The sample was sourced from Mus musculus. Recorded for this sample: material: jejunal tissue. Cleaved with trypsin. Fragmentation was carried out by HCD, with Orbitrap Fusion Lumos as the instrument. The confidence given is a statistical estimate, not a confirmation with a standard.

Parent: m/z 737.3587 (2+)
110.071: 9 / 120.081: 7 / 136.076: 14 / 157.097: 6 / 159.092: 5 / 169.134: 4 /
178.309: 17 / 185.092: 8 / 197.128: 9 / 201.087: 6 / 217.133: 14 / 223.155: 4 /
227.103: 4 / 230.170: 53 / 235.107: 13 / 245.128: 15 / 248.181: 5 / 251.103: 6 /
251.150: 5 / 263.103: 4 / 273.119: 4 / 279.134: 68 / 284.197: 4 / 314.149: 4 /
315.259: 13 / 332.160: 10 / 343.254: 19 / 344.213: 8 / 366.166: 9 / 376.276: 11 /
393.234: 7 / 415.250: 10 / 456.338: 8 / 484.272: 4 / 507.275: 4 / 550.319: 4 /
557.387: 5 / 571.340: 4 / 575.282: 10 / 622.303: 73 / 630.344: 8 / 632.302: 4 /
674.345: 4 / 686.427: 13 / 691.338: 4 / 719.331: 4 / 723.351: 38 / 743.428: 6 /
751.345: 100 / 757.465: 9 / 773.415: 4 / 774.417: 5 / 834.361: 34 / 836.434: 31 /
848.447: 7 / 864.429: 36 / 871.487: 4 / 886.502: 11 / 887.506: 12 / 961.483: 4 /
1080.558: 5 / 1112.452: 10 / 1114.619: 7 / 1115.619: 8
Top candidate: (+229.16)-YGGDEIPFSPY
ID confidence: firm
Modifications: a TMT 6/10/11-plex tag on the N-terminus; Molecular formula: C67[13C]4H97N12[15N]O21; Explained intensity: 53%; Bonds covered: 8 of 10; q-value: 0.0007; Species: Mus musculus; Precursor neutral mass: 1472.703 Da; Termini: one end was not made by the enzyme; Residues the ladder does not order: P10-Y11
Peak labels:
- b5+, 751.345
- b4+, 622.303
- y2+, 279.134
- tag ion, 230.170
- a5+, 723.351
- b6+, 864.429
- a6+, 836.434
- immonium Y, 136.076
- int(PFS), 332.160
- y3+, 366.166
- immonium F, 120.081
- b1+, 393.234
- int(PFS-H2O), 314.149
- b3+, 507.275
- b7+, 961.483